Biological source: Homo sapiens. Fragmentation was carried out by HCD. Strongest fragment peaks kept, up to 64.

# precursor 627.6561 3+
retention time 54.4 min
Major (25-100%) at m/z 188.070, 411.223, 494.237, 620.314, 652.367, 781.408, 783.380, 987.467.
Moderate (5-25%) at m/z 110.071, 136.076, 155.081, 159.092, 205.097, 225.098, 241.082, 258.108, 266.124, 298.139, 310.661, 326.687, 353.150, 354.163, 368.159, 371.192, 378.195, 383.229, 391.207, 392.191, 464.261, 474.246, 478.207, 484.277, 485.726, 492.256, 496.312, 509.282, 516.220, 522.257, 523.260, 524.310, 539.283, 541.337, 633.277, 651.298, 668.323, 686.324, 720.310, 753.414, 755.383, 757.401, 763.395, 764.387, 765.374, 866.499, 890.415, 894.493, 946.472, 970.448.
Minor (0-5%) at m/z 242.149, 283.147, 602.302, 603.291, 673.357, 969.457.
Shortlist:
* LPAELQELPGLSHQYW (confidence 99%)
Elemental formula: C88H129N21O25; Monoisotopic mass: 1879.9468 Da; Error: -0.2 ppm; Matched intensity: 74%; From protein: DNA repair nuclease/redox regulator APEX1 (APEX1, P27695); Species: Homo sapiens; Measured neutral mass: 1879.946 Da
What each peak is: {"y1 +W": 205.097, "y2 +Y": 368.159, "y4 +HQ": 633.277, "y5 +S": 720.310, "y7 +GL": 890.415, "y8 +P": 987.467, "y8²⁺": 494.237, "b4": 411.223, "b5 +L": 524.310, "b6 +Q": 652.367, "b7 +E": 781.408, "b8 +L": 894.493, "b14²⁺": 757.401, "y3-H2O": 478.207, "y8-H2O": 969.457, "y8-NH3": 970.448, "y8-NH3²⁺": 485.726, "b7-H2O": 763.395, "b7-NH3": 764.387, "a4": 383.229, "a5": 496.312, "a7": 753.414, "a8": 866.499, "internal PG": 155.081, "internal SH": 225.098, "internal LQ": 242.149, "internal QE": 258.108, "internal HQ": 266.124, "internal PAE": 298.139, "internal ELQ": 371.192, "internal LQEL": 484.277, "internal PGLSH": 492.256, "internal SHQY": 516.220, "internal PAELQ": 539.283, "internal PGLSHQ": 620.314, "internal PAELQE": 668.323, "imm. H": 110.071, "imm. Y": 136.076, "imm. W": 159.092}